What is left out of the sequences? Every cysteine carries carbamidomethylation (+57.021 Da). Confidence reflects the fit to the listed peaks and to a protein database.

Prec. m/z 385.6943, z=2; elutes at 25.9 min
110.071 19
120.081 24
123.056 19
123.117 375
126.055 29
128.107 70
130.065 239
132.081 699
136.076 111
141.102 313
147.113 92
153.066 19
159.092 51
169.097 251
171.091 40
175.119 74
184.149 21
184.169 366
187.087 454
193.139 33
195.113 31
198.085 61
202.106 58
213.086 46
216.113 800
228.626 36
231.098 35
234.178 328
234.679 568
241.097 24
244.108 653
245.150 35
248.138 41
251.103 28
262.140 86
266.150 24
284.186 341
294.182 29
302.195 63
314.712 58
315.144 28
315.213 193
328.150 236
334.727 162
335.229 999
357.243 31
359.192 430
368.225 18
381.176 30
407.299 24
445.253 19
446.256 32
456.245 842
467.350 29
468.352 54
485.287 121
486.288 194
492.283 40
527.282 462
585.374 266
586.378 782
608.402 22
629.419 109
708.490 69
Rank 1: GWAPPDK, very high, 98%
PTMs: none
Elemental formula: C36H51N9O10
Precursor mass error: -2.4 ppm
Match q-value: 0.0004
Order not shown by the fragments: G1-W2
Peak assignments: y1 at 147.113 | y2 at 262.140 | y3 at 359.192 | y4 at 456.245 | y4^2 at 228.626 | y5 at 527.282 | b2 at 244.108 | b3 at 315.144 | a2 at 216.113 | internal-APP at 266.150 | internal-APPD at 381.176 | Imm-W at 159.092

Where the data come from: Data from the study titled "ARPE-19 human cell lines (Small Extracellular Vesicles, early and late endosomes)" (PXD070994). Source species: Homo sapiens. Sample details: strain: ARPE-19; material: late endosomes; genotype: wild type. Digestion: trypsin. The experiment used Q Exactive HF as its mass spectrometer.